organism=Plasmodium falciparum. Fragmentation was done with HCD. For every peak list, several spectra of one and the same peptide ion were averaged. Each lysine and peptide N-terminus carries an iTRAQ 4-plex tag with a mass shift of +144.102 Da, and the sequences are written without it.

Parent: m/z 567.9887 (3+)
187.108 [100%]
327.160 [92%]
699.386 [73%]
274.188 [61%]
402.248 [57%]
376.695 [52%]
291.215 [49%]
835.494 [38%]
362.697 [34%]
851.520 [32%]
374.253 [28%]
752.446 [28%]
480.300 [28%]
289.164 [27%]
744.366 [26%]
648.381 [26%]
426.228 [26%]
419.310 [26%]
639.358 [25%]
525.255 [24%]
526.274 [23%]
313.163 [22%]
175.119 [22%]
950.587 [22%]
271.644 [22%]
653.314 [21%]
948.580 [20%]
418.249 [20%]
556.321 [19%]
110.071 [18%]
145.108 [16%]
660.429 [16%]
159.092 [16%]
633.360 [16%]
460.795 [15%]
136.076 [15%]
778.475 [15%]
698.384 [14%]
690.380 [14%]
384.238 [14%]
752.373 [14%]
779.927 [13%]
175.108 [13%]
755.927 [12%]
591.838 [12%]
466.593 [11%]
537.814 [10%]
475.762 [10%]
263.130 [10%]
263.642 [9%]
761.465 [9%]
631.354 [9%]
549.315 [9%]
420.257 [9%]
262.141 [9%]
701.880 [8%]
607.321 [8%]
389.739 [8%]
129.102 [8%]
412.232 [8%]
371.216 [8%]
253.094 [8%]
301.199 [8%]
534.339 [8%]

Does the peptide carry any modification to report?
Negative.

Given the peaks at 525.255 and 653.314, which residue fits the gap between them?
The gap is 128.059, which matches glutamine (Q), residue mass 128.059.

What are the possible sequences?
1. AGHDQVVVLLHDVR - 99%

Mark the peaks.
175.119: y1, 274.188: y2, 526.274: y4, 263.642: y4++, 639.358: y5, 752.446: y6, 950.587: y8, 525.255: b4, 263.130: b4++, 653.314: b5, 327.160: b5++, 376.695: b6++, 426.228: b7++, 475.762: b8++, 110.071: imm(H), 145.108: intact tag

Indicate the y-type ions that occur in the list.
y1, y2, y4, y5, y6 and y8.

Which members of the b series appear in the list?
b4, b5, b6, b7 and b8.